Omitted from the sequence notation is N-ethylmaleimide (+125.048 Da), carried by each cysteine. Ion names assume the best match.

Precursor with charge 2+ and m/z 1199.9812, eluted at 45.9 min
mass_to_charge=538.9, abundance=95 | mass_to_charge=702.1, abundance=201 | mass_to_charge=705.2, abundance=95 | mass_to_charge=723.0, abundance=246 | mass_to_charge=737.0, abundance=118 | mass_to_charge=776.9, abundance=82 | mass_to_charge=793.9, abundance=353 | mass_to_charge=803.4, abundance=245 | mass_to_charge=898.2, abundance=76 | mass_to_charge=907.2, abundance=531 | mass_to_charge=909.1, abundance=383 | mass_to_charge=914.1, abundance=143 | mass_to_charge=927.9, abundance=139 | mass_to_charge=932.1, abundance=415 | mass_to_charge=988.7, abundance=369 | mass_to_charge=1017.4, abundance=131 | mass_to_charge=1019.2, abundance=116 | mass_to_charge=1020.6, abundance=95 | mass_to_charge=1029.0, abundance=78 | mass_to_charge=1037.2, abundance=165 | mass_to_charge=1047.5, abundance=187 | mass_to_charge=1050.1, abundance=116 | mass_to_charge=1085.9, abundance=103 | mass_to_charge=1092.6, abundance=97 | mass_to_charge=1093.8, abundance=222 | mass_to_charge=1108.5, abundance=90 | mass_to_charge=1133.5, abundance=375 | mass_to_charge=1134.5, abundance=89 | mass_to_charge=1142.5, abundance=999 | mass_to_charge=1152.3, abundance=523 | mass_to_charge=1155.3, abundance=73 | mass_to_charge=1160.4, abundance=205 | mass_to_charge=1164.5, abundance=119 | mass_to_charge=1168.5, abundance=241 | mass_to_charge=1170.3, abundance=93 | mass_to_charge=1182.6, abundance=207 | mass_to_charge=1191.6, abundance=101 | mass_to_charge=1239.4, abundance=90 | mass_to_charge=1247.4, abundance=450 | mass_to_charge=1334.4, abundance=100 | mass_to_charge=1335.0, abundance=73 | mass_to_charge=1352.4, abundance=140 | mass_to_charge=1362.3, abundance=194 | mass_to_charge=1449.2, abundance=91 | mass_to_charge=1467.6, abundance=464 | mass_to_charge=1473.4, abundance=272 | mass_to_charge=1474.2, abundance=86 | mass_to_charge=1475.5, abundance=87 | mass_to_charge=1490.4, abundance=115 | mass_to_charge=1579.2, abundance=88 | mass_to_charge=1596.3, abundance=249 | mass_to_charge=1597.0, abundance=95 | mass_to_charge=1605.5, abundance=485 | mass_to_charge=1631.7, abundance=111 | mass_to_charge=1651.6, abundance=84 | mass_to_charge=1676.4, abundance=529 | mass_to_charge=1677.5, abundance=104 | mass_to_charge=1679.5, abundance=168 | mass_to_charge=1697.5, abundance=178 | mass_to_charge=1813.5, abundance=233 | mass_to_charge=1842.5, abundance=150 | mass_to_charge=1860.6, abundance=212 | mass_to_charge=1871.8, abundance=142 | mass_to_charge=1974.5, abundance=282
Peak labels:
538.9: y4
702.1: y5
932.1: y7
1047.5: y8
1160.4: y9
1247.4: y10
1362.3: y11
1490.4: y12
1605.5: y13
1676.4: y14
1813.5: y15
907.2: y15^2
988.7: y16^2
1142.5: y19^2
723.0: b6
793.9: b7
909.1: b8
1037.2: b9
1152.3: b10
1239.4: b11
1352.4: b12
1467.6: b13
1596.3: b14
1697.5: b15
1860.6: b16
1974.5: b17
914.1: y7-18
1029.0: y8-18
1473.4: y12-17
898.2: y15-18^2
1133.5: y19-18^2
705.2: b6-18
1019.2: b9-18
1334.4: b12-18
1449.2: b13-18
1579.2: b14-17
1679.5: b15-18
1842.5: b16-18
803.4: y13^2 or y6
1191.6: p-17^2
1677.5: y14 isotope
Peptide: DGYSYHADQDSLDETYNDYK - 0.99
Elemental formula: C103H139N25O42
Monoisotopic mass: 2397.9509 Da
Matched intensity: 80%
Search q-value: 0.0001
Measured neutral mass: 2397.948 Da

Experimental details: The digestion used trypsin. The mass spectrometer used was Orbitrap Fusion Lumos, with CID as the fragmentation method. Fragments were measured at unit resolution, so match them within 0.5 m/z.